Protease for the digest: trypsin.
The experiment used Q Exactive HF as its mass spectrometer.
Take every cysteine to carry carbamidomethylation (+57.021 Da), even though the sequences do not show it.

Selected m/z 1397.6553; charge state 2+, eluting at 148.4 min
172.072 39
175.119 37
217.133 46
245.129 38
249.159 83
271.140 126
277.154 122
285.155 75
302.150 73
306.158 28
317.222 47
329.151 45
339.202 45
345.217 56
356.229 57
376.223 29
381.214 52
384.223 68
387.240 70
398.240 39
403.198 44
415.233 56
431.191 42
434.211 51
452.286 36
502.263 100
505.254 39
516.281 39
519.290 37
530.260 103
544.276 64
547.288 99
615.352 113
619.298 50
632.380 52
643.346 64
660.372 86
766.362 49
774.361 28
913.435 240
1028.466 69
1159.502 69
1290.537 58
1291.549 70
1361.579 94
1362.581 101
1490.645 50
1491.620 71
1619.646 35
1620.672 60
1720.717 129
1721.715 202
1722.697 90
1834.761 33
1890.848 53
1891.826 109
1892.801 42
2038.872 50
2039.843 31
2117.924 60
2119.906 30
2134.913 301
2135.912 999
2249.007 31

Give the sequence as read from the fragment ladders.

The precursor, m/z 1397.6553 with charge state 2+, has neutral mass 2793.296 Da.

The y ions, taken from the C-terminus, build up from water plus a proton (19.018):
y1 175.119: +156.101 = R
y2 306.158: +131.039 = M
y3 434.211: +128.053 = Q
y4 505.254: +71.043 = A
y5 619.298: +114.044 = N
y6 766.362: +147.064 = F
y7 913.435: +147.073 = F
y8 1028.466: +115.031 = D
y9 1159.502: +131.036 = M
y10 1290.537: +131.035 = M
y11 1361.579: +71.042 = A
y13 1619.646: +258.067 = a mass that would fit E + E
y 2134.913: +515.267 = a gap that this step does not resolve
Step from the last y ion to MH+: 659.39 = a gap that this step does not resolve

For the b series, read from the N-terminus and start from a proton (1.007):
b2 277.154: +276.147 = possibly L/I + Y
b3 376.223: +99.069 = V
b5 547.288: +171.065 = possibly G + N
b6 660.372: +113.084 = L/I

Result: (276.147 Da)V(171.065 Da)L(515.267 Da)(258.067 Da)AMMDFFNAQMR, incomplete where a mass is shown. Each L may be isoleucine.

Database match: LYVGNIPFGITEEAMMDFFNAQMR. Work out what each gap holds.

276.147 Da is LY, whose residues add up to 276.147.
171.065 Da is GN, whose residues add up to 171.064.
515.267 Da is PFGIT, whose residues add up to 515.274.
258.067 Da is EE, whose residues add up to 258.085.
The whole peptide comes to 2793.296 Da, against 2793.296 measured.

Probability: 99%
Explained peaks:
ion	m/z
y18	2134.91
y7	913.44
y14 isotope	1721.72
y14	1720.72
internal VGN	271.14
b2	277.15
b5-NH3	530.26
y11 isotope	1362.58
b5	547.29
y11	1361.58
b6	660.37
a2	249.16
internal GNI	285.16
internal PFG	302.15
y10 isotope	1291.55
y9	1159.50
y8	1028.47
internal VGNI	384.22
b6-NH3	643.35
y18-NH3	2117.92
y10	1290.54
b4-H2O	415.23
y16	1890.85
a6	632.38
y3	434.21
y5	619.30
y12	1490.65
y6	766.36
y4	505.25
internal PFGIT	516.28
a5	519.29
y1	175.12
y13	1619.65
b3	376.22
y2	306.16